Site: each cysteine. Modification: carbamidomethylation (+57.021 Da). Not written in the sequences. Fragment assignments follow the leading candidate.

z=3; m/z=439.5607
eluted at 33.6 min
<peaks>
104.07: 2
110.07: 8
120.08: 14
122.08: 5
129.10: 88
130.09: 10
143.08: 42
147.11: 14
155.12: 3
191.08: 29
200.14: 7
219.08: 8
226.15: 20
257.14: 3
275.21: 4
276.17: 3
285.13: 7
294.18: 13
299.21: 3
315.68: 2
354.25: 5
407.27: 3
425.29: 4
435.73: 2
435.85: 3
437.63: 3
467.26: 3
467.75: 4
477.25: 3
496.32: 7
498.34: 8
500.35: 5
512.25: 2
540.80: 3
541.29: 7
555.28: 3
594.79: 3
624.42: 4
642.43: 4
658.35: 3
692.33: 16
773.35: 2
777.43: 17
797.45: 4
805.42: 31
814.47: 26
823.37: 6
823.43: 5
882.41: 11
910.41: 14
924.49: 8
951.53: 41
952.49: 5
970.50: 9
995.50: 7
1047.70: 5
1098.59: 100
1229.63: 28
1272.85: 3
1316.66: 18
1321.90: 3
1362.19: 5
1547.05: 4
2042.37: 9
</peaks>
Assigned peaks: [(110.07, "immonium H"), (120.08, "immonium F"), (129.10, "y_1-H2O"), (130.09, "y_1-NH3"), (147.11, "y_1"), (191.08, "a_2"), (219.08, "b_2"), (257.14, "FH-CO internal"), (276.17, "y_2-H2O"), (285.13, "FH internal"), (294.18, "y_2"), (407.27, "y_3"), (467.75, "y_7-NH3(2+)"), (512.25, "b_8(2+)"), (541.29, "y_8-NH3(2+)"), (555.28, "FHNR internal"), (773.35, "b_6"), (797.45, "y_6-NH3"), (814.47, "y_6"), (882.41, "a_7"), (910.41, "b_7"), (951.53, "y_7"), (1098.59, "y_8"), (1229.63, "y_9"), (1316.66, "prec")]
Possible sequences:
- SMFHNRHLFK (99%)
Modified residues: none
Formula: C60H89N19O13S
Mass error: -0.4 ppm
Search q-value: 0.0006
Species: Homo sapiens

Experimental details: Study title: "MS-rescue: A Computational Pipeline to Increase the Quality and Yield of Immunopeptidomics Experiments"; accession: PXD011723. Sampled organism(s): Homo sapiens. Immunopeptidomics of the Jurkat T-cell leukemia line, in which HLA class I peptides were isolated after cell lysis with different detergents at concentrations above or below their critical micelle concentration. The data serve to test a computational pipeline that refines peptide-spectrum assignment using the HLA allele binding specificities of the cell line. There was no protease digestion in this experiment. Mass spectrometer: Orbitrap Fusion Lumos.